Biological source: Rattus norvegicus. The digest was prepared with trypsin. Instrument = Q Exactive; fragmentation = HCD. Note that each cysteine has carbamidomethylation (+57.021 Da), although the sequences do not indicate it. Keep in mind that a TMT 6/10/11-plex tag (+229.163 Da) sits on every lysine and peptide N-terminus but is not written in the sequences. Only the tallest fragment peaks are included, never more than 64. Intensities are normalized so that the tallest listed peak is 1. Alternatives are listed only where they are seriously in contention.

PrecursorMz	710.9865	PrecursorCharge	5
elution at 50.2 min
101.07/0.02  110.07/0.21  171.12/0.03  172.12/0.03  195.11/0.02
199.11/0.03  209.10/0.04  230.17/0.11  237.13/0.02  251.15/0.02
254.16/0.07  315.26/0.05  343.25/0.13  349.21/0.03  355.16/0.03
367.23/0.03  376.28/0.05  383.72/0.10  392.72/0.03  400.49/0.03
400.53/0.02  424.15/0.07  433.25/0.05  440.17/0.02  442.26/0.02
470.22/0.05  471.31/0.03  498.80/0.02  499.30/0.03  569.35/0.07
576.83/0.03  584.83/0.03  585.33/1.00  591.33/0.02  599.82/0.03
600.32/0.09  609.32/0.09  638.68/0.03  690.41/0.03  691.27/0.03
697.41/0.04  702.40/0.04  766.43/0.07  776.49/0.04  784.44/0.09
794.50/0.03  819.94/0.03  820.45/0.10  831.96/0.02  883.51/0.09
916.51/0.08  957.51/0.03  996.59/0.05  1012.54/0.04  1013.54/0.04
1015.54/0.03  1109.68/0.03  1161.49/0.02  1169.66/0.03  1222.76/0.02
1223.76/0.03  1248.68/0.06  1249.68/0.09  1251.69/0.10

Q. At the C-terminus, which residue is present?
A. Lysine, written K.

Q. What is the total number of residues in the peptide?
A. Peptide length = 27 residues.

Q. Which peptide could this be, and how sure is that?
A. IPEQSVLLLHACAHNPTGVDPRPEQWK
Reliability: almost certain, 99%

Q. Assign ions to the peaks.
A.
585.33: y7++
110.07: H immonium
343.25: b1
230.17: cleaved tag
883.51: b6
784.44: b5
916.51: y5
569.35: b3
766.43: b5-H2O
254.16: int PR
376.28: y1
996.59: b7
470.22: int PTGVD
315.26: a1
697.41: b4
209.10: int HA
1169.66: y7
819.94: y12++
576.83: y7-NH3++
355.16: int PEQ
199.11: int PT
1109.68: b8
690.41: y3
1223.76: b9 M+1
440.17: int HACA
101.07: Q immonium
251.15: int LH
1222.76: b9

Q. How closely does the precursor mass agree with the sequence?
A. Calculated m/z 710.9857 implies an error of +1.1 ppm.

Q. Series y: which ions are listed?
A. y1, y3, y5, y7 and y12.